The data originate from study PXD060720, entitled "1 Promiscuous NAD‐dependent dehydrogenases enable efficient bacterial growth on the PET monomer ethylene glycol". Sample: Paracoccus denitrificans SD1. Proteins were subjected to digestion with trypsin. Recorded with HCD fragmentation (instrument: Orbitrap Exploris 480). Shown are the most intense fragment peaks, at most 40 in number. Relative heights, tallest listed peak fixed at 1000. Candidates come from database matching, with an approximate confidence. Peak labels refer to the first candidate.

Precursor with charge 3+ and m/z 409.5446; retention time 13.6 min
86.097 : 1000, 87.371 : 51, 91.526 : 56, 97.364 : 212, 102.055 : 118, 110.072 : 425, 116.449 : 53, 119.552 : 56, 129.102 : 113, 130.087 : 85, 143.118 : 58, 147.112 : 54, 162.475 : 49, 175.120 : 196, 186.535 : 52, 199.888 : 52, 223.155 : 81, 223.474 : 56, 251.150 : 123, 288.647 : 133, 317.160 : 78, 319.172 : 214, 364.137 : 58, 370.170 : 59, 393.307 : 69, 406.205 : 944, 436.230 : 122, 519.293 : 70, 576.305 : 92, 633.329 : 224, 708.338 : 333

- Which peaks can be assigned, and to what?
  y1 +R: 175.12
y3 +GS: 319.17
y4 +S: 406.21
y5 +I: 519.29
y6 +G: 576.31
y7 +G: 633.33
b2 +HI: 251.15
b5 +GAG: 436.23
b9: 708.34
b7-H2O++: 288.65
b8-H2O++: 317.16
a2: 223.16
imm(L/I): 86.10
imm(H): 110.07

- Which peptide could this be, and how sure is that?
  HIGAGASGGISGSR - confident

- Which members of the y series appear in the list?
  y1, y3, y4, y5, y6 and y7.

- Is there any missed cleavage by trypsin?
  Missed cleavages: none.

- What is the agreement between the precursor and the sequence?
  By calculation the m/z is 409.5461, which means an error of -3.6 ppm.